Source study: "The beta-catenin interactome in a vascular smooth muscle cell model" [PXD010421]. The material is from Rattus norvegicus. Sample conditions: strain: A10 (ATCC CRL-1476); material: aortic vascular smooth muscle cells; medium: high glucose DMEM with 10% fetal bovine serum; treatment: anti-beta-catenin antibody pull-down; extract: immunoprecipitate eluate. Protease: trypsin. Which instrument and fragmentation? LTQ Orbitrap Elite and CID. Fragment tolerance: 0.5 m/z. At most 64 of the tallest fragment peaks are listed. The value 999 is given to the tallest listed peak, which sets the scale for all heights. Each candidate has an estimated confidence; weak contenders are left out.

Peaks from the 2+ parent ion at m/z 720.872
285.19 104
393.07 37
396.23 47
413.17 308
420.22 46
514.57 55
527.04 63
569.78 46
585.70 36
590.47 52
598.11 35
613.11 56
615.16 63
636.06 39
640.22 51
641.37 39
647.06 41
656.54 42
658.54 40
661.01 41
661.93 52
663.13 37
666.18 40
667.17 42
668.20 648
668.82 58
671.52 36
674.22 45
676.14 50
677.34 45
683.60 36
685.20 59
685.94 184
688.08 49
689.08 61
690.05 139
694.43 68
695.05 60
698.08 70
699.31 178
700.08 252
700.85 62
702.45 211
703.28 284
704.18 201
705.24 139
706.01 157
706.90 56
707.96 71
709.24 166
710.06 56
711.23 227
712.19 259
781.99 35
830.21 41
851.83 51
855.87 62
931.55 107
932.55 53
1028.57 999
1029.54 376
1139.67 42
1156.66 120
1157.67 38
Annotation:
mz,ion
420.22,y4+
931.55,y9+
1028.57,y10+
1156.66,y11+
285.19,b2+
413.17,b3+
1139.67,y11-NH3+
396.23,b3-NH3+
712.19,p-H2O++
932.55,y9+ isotope
1029.54,y10+ isotope
1157.67,y11+ isotope
Peptide: [Carbamidomethyl]-LNQPPEDGISSVK - 80%
Measured neutral mass: 1439.729 Da